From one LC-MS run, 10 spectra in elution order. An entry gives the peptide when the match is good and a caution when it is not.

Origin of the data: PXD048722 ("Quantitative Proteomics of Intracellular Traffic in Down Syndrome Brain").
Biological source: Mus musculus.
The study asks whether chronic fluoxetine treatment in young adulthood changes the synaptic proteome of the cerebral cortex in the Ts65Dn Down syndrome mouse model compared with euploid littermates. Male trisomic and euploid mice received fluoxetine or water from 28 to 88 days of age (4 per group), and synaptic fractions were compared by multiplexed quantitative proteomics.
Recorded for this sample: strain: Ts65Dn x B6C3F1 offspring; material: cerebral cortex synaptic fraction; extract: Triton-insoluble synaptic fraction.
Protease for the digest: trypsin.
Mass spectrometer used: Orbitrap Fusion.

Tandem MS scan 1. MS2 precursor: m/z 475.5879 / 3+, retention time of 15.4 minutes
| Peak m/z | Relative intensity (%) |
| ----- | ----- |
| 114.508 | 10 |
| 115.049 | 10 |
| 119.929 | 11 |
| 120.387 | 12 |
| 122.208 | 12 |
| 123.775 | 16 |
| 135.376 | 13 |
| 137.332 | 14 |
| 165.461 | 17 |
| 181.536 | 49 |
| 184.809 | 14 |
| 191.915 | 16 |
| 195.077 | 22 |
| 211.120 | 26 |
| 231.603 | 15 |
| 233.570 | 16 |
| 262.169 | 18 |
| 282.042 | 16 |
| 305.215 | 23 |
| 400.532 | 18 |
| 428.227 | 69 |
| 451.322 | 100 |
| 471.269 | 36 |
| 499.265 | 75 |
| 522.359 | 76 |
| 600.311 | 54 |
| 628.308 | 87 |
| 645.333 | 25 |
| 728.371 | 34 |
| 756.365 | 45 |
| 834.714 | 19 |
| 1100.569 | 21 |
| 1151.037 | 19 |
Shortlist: none found

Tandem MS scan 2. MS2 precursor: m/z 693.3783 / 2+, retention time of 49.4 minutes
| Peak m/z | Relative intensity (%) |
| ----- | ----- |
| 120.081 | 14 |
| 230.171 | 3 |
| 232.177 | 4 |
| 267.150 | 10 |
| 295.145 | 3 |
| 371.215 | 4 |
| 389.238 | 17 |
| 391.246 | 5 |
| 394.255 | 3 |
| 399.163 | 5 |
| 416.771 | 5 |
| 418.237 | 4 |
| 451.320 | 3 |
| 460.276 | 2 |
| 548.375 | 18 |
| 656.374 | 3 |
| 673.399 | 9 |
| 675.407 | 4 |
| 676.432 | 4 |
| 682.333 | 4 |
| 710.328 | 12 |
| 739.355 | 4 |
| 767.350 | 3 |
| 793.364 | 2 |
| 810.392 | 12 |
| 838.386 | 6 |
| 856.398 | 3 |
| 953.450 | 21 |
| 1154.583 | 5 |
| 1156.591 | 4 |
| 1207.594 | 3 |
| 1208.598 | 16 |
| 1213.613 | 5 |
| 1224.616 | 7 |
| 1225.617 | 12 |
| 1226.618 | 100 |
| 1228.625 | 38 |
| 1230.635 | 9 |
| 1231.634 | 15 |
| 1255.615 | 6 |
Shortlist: no reliable match

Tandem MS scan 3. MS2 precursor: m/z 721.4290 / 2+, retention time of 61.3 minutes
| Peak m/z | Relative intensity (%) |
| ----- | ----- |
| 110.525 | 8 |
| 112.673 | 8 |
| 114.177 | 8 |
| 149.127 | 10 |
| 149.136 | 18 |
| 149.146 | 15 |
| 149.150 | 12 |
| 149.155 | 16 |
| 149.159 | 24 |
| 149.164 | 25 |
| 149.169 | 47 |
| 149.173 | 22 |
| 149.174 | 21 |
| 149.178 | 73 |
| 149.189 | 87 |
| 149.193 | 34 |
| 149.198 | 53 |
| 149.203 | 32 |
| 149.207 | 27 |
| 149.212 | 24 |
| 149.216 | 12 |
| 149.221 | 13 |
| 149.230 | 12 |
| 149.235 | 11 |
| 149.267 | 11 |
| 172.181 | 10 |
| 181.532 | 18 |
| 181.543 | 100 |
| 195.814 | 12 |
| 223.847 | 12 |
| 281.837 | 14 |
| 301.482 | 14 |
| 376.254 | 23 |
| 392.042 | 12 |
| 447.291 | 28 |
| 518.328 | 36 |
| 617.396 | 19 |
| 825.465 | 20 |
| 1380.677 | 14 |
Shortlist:
- (tmtpro)-AAAVSTEGK(tmtpro), fairly confident, 90%
Precursor error: +0.1 ppm
Organism: Mus musculus
Order not shown by the fragments: S5-K9
Fragment matches:
376.254  b1
447.291  b2
518.328  b3
617.396  b4
825.465  y5

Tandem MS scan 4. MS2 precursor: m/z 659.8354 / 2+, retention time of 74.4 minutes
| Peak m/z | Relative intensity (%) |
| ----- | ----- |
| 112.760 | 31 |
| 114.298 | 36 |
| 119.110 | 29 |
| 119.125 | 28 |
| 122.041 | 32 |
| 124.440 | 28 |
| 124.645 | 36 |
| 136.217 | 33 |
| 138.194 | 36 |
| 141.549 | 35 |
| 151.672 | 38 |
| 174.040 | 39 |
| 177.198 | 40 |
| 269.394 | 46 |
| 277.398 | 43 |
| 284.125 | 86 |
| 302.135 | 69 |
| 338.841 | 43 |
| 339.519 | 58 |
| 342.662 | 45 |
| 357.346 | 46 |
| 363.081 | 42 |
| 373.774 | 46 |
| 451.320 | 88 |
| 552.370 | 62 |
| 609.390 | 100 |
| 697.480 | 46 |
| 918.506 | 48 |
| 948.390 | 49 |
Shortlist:
- (ac)-STAM(ox)NFGTK(tmtpro), tentative, 60%
Fragment matches:
284.125  b3-H2O
302.135  b3
451.320  y1
552.370  y2
609.390  y3

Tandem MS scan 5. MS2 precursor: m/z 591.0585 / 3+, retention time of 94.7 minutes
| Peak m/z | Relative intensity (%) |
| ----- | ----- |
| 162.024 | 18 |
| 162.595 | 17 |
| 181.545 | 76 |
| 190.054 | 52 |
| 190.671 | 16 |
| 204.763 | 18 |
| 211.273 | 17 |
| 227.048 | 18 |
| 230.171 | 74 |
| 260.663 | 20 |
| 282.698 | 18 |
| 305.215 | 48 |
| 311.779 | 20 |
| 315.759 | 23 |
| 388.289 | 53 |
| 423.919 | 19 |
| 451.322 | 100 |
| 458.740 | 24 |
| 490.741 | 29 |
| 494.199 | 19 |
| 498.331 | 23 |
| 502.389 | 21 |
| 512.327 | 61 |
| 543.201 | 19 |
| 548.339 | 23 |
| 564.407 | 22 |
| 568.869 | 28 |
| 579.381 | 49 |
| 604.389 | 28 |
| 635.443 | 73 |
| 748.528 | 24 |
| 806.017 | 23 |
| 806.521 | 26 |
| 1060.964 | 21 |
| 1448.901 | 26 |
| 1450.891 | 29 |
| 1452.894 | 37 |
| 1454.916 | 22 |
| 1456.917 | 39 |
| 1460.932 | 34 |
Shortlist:
- (tmtpro)-AK(tmtpro)SQIALK(tmtpro), leaning, 75%
Fragment matches:
305.215  cleaved tag
451.322  y1
512.327  b4++
564.407  y2
568.869  b5++
604.389  b6++
635.443  y3
748.528  y4

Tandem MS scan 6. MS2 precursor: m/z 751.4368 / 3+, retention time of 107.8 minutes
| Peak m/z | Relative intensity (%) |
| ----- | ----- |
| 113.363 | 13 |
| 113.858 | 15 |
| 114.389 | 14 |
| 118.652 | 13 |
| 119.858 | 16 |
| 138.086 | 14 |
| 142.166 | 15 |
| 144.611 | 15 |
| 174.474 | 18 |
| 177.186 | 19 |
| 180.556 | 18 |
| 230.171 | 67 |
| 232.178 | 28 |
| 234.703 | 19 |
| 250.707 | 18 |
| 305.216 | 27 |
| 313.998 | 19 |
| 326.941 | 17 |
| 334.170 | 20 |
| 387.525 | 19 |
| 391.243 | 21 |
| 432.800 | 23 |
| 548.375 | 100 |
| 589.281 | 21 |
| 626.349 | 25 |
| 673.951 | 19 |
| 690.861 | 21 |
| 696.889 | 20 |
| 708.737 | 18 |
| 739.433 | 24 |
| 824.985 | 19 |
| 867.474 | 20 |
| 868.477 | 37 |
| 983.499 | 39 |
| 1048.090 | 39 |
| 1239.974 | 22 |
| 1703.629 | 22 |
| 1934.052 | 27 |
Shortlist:
- (tmtpro)-SSFLEDK(tmtpro)STTPK(tmtpro), fairly confident, 90%
Precursor error: +0.2 ppm
Organism: Mus musculus
Order not shown by the fragments: S1-F3, K7-T10, P11-K12
Fragment matches:
305.216  cleaved tag
548.375  y2
626.349  b3
739.433  b4
868.477  b5
983.499  b6

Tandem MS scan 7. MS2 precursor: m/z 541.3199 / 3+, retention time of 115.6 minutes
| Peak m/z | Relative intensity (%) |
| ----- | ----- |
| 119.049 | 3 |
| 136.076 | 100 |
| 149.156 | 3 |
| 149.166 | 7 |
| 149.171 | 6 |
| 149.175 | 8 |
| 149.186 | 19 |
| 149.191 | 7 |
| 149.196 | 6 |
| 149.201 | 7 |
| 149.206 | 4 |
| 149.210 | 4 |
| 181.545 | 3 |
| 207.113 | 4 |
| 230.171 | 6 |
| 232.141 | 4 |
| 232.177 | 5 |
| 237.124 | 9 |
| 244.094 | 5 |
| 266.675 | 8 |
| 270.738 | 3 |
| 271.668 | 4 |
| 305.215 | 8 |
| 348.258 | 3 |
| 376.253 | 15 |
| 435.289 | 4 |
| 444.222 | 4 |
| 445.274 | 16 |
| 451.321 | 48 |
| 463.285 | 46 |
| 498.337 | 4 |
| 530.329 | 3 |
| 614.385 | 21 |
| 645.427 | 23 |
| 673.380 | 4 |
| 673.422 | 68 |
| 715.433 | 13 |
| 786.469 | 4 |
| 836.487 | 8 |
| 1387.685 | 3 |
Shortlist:
- (tmtpro)-ASPLYATYK(tmtpro), confident, 99%
Precursor error: +0.4 ppm
Organism: Mus musculus
Order not shown by the fragments: P3-L4
Fragment matches:
136.076  imm Y
305.215  cleaved tag
348.258  a1
376.253  b1
435.289  a2
445.274  b2-H2O
451.321  y1
463.285  b2
614.385  y2
645.427  a4
673.422  b4
715.433  y3
786.469  y4
836.487  b5

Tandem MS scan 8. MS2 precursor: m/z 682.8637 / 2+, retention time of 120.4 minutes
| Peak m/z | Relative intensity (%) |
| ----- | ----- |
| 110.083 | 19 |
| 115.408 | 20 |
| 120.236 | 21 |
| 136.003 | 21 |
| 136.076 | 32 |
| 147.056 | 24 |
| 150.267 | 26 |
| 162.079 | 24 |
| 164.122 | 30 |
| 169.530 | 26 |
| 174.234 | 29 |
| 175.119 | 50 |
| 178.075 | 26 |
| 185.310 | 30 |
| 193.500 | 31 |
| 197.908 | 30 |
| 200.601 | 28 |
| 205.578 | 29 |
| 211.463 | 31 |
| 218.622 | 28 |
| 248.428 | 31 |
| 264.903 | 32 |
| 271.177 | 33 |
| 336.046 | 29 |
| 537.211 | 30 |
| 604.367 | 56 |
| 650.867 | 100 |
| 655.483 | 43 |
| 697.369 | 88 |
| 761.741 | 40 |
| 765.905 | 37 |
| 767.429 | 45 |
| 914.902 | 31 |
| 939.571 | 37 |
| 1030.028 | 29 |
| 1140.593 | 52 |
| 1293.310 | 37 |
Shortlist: unidentified

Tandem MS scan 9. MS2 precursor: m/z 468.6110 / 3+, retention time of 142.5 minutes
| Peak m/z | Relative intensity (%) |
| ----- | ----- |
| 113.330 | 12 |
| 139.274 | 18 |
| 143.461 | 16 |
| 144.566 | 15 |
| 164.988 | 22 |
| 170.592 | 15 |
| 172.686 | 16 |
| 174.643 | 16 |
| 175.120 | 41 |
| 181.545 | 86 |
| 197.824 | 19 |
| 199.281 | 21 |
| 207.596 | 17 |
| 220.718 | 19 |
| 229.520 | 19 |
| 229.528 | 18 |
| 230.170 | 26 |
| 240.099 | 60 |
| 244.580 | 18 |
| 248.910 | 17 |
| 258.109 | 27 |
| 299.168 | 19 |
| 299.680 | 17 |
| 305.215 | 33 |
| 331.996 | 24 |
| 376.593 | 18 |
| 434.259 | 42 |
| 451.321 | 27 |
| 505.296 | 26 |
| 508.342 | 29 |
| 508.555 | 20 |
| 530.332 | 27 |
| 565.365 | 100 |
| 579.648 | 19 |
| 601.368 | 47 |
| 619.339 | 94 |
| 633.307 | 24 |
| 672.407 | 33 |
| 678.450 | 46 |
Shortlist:
- (tmtpro)-EANLAAIIER, fairly confident, 95%
Precursor error: +0.5 ppm
Organism: Mus musculus
Order not shown by the fragments: I7-E9
Fragment matches:
175.120  y1
305.215  cleaved tag
434.259  b1
505.296  b2
530.332  y4
601.368  y5
619.339  b3
672.407  y6

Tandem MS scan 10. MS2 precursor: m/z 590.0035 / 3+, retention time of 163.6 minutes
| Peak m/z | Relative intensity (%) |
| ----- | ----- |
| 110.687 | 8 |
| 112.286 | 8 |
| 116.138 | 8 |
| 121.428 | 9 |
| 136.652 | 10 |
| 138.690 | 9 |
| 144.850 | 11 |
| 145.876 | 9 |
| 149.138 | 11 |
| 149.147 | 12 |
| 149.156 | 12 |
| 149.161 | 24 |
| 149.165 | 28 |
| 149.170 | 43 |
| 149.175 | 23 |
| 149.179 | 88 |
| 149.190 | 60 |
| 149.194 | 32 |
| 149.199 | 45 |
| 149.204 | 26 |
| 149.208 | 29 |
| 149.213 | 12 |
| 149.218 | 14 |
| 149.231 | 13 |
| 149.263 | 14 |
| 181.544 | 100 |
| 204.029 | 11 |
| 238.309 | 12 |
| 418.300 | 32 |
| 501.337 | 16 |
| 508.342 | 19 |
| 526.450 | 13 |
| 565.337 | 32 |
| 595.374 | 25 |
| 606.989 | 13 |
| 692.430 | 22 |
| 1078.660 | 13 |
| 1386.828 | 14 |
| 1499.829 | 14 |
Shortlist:
- (tmtpro)-IM(ox)LPWDPSGK(tmtpro), leaning, 80%
Fragment matches:
418.300  b1
501.337  b2-CH4SO
508.342  y2
565.337  b2
595.374  y3
692.430  y4